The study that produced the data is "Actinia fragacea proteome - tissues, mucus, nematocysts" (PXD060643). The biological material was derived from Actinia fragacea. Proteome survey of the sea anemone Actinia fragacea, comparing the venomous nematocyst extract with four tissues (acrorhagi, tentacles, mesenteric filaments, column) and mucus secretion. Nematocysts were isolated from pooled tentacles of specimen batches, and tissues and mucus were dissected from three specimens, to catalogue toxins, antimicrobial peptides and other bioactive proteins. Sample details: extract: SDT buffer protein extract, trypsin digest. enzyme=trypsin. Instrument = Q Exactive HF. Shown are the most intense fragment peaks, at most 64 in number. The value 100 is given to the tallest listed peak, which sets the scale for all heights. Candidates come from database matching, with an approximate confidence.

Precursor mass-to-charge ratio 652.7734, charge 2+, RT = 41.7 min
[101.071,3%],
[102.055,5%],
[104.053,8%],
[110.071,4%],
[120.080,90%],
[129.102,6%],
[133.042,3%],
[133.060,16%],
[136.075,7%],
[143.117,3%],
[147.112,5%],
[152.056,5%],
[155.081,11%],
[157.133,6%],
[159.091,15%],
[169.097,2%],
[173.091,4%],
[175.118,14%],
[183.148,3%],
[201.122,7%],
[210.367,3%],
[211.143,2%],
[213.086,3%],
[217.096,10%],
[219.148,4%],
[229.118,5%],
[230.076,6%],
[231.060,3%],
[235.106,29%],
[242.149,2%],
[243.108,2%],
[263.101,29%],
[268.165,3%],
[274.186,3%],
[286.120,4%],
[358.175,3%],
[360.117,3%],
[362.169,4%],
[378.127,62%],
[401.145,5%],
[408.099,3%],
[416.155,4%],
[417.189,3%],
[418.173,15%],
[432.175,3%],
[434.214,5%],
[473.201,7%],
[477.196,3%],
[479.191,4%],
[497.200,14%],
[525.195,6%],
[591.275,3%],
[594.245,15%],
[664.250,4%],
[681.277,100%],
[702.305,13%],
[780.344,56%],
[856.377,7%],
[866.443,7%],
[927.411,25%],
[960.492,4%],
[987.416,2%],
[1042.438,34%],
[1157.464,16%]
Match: FDDFVSC[+57.0215]C[+57.0215]VR (99%)
Mods: carbamidomethylation on C7 and carbamidomethylation on C8
Calculated monoisotopic mass: 1303.5325 Da
Mass error: -0.2 ppm
Explained intensity: 70%
Bond coverage: 9 of 9
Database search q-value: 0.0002
Source protein: Sorcin-like isoform X1 (LOC116305206, A0A6P8IVC6)
Position in protein: 148-157
Termini: one end was not made by the enzyme
Order not fixed by the main ion series: none
Peak assignments:
- Imm-F, 120.080
- Imm-C(cam), 133.042
- y1, 175.118
- int(DD), 231.060
- a2, 235.106
- b2, 263.101
- y2, 274.186
- b3-H2O, 360.117
- int(DFV), 362.169
- b3, 378.127
- int(SC[+57.0215]C[+57.0215]), 408.099
- y3-NH3, 417.189
- y3, 434.214
- int(DDFV), 477.196
- a4, 497.200
- b4, 525.195
- y4, 594.245
- y5-NH3, 664.250
- y5, 681.277
- y6, 780.344
- y7, 927.411
- y8, 1042.438
- y9, 1157.464